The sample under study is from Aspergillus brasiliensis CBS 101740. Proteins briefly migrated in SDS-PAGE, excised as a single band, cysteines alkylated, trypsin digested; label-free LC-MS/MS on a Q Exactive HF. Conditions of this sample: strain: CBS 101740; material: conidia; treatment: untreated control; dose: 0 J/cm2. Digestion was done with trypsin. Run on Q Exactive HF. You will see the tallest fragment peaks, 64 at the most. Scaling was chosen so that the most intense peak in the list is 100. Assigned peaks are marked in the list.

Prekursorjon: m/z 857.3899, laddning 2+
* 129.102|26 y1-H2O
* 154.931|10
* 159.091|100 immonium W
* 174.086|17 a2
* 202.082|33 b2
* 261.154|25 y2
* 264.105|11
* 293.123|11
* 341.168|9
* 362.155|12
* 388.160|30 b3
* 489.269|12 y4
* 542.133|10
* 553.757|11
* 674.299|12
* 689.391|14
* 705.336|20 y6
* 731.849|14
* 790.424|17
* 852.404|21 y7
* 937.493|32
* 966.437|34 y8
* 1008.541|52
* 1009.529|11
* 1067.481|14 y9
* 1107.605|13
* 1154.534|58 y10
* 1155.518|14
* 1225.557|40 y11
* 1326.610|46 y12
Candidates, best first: {"NSWTASTNFTDEVNK": 0.99}
Molecular formula: C73H108N20O28; Calculated monoisotopic mass: 1712.7642 Da; Precursor mass error: +0.6 ppm; Matched intensity: 65%; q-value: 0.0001; Source protein: Phosphoenolpyruvate carboxykinase (ATP) (ASPBRDRAFT_166695, A0A1L9V113); Neutral mass: 1712.765 Da